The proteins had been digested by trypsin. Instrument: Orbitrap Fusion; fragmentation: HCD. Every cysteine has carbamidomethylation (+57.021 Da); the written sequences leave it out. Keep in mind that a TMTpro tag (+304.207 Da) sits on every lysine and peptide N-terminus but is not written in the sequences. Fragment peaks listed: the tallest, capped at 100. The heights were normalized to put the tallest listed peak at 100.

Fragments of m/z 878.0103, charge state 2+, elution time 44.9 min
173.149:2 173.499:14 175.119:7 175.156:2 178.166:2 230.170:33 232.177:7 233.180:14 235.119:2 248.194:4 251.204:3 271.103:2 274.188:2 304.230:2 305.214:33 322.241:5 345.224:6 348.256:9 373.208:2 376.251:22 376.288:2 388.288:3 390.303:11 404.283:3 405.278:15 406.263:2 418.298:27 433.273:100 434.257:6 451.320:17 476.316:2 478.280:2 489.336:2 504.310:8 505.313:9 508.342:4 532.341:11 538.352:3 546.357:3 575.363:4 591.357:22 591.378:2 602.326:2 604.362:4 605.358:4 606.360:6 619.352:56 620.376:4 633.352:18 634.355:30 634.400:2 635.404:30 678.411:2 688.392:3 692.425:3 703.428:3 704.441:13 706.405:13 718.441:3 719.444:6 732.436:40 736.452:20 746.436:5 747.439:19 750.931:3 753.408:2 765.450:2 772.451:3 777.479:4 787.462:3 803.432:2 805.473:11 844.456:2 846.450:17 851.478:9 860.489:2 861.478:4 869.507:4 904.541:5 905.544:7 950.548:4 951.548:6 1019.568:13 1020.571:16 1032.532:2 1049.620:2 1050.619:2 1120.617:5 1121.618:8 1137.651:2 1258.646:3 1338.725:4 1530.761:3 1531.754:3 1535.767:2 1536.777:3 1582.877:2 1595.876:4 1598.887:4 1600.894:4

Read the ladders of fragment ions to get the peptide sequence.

The 2+ precursor at m/z 878.0103 corresponds to a neutral mass of 1754.006 Da.

y ladder as read from the C-terminus, with water plus a proton (19.018) as the base:
y1 451.320: +432.302 = K(+304.21)
y2 538.352: +87.032 = S
y3 635.404: +97.052 = P
y4 736.452: +101.048 = T
y5 851.478: +115.026 = D
y6 950.548: +99.070 = V
y7 1049.620: +99.072 = V
Spacing between the final y ion and MH+: 705.39 = an open gap

Starting from a proton (1.007), the b series reads from the N-terminus:
b1 418.298: +417.291 = L/I with the terminal +304.21
b2 532.341: +114.043 = N
b4 706.405: +174.064 = tentatively S + S
b5 805.473: +99.068 = V
b6 904.541: +99.068 = V
b7 1019.568: +115.027 = D
b8 1120.617: +101.049 = T
Between the last b ion and the whole peptide (MH+ - H2O): 616.39 = an open gap

The steps fix LN(174.064 Da)VVDTPSK, where a mass stands for residues that they leave open. Each L may be isoleucine.

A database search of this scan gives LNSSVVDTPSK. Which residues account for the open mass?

SS accounts for the 174.064 gap (calc. 174.064).
The peptide's calculated mass is 1754.007 Da.

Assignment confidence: firm, 99%
Ions assigned: 305.214 whole tag, 635.404 y3, 418.298 b1, 736.452 y4, 451.320 y1, 1020.571 b7+i, 1019.568 b7, 706.405 b4, 390.303 a1, 805.473 b5, 532.341 b2, 851.478 y5, 904.541 b6, 1120.617 b8, 777.479 a5, 950.548 y6, 718.441 y4-H2O, 688.392 b4-H2O, 538.352 y2, 787.462 b5-H2O, 678.411 a4, 1050.619 y7+i, 591.378 a3, 1049.620 y7, 373.208 int(SSVV)